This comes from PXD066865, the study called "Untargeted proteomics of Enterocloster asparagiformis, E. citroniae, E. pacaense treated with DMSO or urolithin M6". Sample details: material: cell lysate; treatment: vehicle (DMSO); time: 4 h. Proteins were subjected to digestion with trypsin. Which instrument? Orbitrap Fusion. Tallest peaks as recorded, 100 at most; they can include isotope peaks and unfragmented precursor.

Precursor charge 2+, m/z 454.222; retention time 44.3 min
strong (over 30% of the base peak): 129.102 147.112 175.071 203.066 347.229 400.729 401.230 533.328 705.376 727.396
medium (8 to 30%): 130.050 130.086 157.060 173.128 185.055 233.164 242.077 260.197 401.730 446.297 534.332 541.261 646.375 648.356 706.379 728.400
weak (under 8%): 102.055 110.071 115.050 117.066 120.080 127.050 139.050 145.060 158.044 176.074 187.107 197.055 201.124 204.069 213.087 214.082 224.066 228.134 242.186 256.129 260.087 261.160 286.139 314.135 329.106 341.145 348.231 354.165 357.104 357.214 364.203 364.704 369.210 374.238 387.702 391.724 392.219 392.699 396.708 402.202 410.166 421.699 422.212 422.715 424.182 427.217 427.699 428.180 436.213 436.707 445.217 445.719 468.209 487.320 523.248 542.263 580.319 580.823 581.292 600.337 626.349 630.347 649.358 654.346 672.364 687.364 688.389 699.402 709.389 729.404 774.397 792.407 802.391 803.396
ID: N[+0.9840]SGDSVSLK (high, 99%)
PTMs: deamidation on N1
Chemical formula: C36H62N10O17
Calculated mass: 906.4294 Da
Matched intensity: 58%
Species: Enterocloster citroniae
Measured neutral mass: 906.429 Da
Residues the ladder does not order: none
Interpreted peaks: 117.07 [int(SG-CO)], 127.05 [int(SG-H2O)], 129.10 [y1-H2O], 130.09 [y1-NH3], 145.06 [int(SG)], 147.11 [y1], 173.13 [int(SL-CO)], 175.07 [a2], 176.07 [a2 M+1], 185.06 [b2-H2O], 187.11 [int(SV)], 201.12 [int(SL)], 203.07 [b2], 204.07 [b2 M+1], 242.08 [b3-H2O], 242.19 [y2-H2O], 260.09 [b3], 260.20 [y2], 347.23 [y3], 348.23 [y3 M+1], 357.10 [b4-H2O], 387.70 [y8-H2O^2+], 396.71 [y8^2+], 445.22 [precursor-H2O^2+], 445.72 [precursor-H2O^2+ M+1], 446.30 [y4], 533.33 [y5], 534.33 [y5 M+1], 630.35 [y6-H2O], 648.36 [y6], 649.36 [y6 M+1], 687.36 [y7-H2O], 705.38 [y7], 706.38 [y7 M+1], 774.40 [y8-H2O], 792.41 [y8]